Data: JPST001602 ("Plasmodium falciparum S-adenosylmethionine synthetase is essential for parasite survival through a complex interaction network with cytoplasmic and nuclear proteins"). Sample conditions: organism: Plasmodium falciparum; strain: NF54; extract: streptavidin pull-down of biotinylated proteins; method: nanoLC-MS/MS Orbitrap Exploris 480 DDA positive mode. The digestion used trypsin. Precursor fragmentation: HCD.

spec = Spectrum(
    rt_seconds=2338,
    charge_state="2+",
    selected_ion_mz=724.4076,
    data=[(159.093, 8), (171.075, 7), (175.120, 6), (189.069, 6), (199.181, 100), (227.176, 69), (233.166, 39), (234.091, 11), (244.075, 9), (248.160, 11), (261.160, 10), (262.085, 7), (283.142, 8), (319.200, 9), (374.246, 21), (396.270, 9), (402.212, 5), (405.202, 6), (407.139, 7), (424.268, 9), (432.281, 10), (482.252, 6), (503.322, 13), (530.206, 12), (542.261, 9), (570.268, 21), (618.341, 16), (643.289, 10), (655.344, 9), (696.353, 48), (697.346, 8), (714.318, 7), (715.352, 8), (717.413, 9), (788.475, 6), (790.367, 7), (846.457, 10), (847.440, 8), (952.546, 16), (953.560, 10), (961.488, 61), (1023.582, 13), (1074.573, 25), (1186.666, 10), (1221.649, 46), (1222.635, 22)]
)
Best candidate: IIFIDEVDAIATK (0.99)
Formula: C67H110N14O21; Monoisotopic mass: 1446.7970 Da; Precursor mass error: +2.5 ppm; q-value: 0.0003; Measured neutral mass: 1446.801 Da
Annotation: 199.18 -> a2, 227.18 -> b2, 233.17 -> internal-IF-CO, 248.16 -> y2, 261.16 -> internal-IF, 319.20 -> y3, 374.25 -> b3, 432.28 -> y4, 503.32 -> y5, 618.34 -> y6, 717.41 -> y7, 846.46 -> y8, 961.49 -> y9, 1074.57 -> y10, 1221.65 -> y11